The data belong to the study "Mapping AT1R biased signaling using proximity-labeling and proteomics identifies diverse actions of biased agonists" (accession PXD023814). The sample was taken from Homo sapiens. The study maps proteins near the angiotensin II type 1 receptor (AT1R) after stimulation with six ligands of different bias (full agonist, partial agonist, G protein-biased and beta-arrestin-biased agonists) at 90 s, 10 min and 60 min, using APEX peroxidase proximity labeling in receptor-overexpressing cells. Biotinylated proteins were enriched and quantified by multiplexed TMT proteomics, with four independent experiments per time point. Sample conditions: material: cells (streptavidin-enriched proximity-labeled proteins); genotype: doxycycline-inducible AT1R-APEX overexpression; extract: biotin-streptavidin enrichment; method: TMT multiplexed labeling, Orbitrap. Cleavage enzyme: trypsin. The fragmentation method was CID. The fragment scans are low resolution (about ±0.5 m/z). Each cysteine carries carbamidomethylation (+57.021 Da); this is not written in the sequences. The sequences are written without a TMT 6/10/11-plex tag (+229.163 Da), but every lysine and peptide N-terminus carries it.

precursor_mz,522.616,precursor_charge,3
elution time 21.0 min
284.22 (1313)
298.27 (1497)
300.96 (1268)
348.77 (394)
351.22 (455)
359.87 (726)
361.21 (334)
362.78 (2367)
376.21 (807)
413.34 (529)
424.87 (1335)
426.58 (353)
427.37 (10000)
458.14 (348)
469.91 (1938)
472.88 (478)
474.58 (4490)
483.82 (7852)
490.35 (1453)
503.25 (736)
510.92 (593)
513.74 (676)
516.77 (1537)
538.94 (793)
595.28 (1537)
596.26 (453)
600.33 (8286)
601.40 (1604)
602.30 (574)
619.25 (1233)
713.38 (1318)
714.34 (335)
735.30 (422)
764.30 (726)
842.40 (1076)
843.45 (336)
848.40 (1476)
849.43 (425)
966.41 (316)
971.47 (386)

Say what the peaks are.
503.25 y4, 600.33 y5 +P, 300.96 y5²⁺, 713.38 y6 +L, 842.40 y7 +E, 971.47 y8 +E, 361.21 b1 +M, 458.14 b2 +P, 595.28 b3 +H, 298.27 b3²⁺, 362.78 b4²⁺ +E, 427.37 b5²⁺ +E, 966.41 b6 +L, 483.82 b6²⁺, 474.58 b6-H2O²⁺, 516.77 precursor-H2O³⁺, 596.26 b3+i, 601.40 y5+i, 714.34 y6+i, 843.45 y7+i

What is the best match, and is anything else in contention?
* MPHEELPSLQR, probability 99%